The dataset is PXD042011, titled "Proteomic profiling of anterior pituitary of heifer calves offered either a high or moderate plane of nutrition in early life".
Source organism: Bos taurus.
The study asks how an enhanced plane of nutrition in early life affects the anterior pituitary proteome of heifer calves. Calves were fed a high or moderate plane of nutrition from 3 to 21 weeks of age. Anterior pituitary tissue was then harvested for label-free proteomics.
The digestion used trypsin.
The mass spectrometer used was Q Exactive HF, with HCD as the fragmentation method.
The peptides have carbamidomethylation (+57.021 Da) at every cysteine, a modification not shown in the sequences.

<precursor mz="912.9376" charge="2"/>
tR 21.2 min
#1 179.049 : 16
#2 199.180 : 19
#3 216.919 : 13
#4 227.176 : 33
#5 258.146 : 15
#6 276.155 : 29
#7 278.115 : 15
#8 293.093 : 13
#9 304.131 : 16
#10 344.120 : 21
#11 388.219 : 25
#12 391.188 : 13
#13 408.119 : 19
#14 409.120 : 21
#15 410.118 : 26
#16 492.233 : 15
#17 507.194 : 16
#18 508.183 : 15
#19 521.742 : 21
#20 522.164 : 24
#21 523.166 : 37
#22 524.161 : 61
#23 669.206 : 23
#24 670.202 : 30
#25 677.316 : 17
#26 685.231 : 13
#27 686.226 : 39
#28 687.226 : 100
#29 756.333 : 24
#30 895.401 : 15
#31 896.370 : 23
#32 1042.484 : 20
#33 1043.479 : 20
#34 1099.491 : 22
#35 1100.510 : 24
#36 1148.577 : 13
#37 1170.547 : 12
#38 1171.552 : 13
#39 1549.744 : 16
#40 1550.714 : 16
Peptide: ARGGEAAAYSTLGQTDEK (0.60)
Neutral mass: 1823.861 Da
What each peak is: [(276.155, "y(2)"), (677.316, "y(6)"), (1549.744, "b(16)"), (258.146, "y(2)-H2O"), (492.233, "y(4)"), (1148.577, "b(12)"), (391.188, "y(3)")]